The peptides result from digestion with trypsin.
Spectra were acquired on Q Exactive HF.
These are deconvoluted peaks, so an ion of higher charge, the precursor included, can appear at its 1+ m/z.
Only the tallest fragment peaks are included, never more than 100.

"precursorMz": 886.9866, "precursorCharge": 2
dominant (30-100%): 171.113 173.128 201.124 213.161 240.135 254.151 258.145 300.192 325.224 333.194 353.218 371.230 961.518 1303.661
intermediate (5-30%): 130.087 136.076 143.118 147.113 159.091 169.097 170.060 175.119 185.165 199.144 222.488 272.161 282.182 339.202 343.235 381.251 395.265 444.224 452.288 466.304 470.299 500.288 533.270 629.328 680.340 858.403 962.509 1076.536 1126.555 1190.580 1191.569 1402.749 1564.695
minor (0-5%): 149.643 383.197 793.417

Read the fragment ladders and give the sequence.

The precursor appears at m/z 886.9866 with charge 2+; its neutral mass is 1771.959 Da.

y fragments, read from the C-terminus, starting with one water and one proton (19.018):
y1 147.113: +128.095 = K
y2 333.194: +186.081 = W
y4 533.270: +200.076 = a gap (could be A + E, in either order)
y5 680.340: +147.070 = F
y6 793.417: +113.077 = L/I
y8 961.518: +168.101 = a gap (could be A + P, in either order)
y9 1076.536: +115.018 = D
y10 1190.580: +114.044 = N
y11 1303.661: +113.081 = L/I
y12 1402.749: +99.088 = V
Intact peptide (MH+) less the final y ion: 370.22 = an unresolved gap

The b series is read from the N-terminus and starts from a proton (1.007):
b2 171.113: +170.106 = a gap (could be A + V, or G + L/I, in either order)
b3 258.145: +87.032 = S
b4 371.230: +113.085 = L/I
b5 470.299: +99.069 = V

That gives {170.106}SLVLND{168.101}LF{200.076}WK; these steps do not settle the rest. Leu and Ile weigh the same, so both are written L.

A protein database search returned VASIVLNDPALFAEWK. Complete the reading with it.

170.106 Da is VA, whose residues add up to 170.106.
168.101 Da is PA, whose residues add up to 168.090.
200.076 Da is AE, whose residues add up to 200.080.
Total: 1771.951 Da calculated, 1771.959 Da from the precursor.

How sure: 0.99
Fragment ions: 130.087: y1-NH3 | 143.118: a2 | 147.113: y1 | 159.091: imm. W | 169.097: int PA | 171.113: b2 | 173.128: int SI-CO | 185.165: int IV-CO | 201.124: int SI | 213.161: int IV | 240.135: b3-H2O | 254.151: int ASI-H2O | 258.145: b3 | 272.161: int ASI | 282.182: int PAL | 300.192: int SIV | 333.194: y2 | 343.235: a4 | 353.218: b4-H2O | 371.230: b4 | 444.224: y3-H2O | 452.288: b5-H2O | 470.299: b5 | 500.288: int PALFA | 533.270: y4 | 629.328: int PALFAE | 680.340: y5 | 793.417: y6 | 961.518: y8 | 1076.536: y9 | 1190.580: y10 | 1303.661: y11 | 1402.749: y12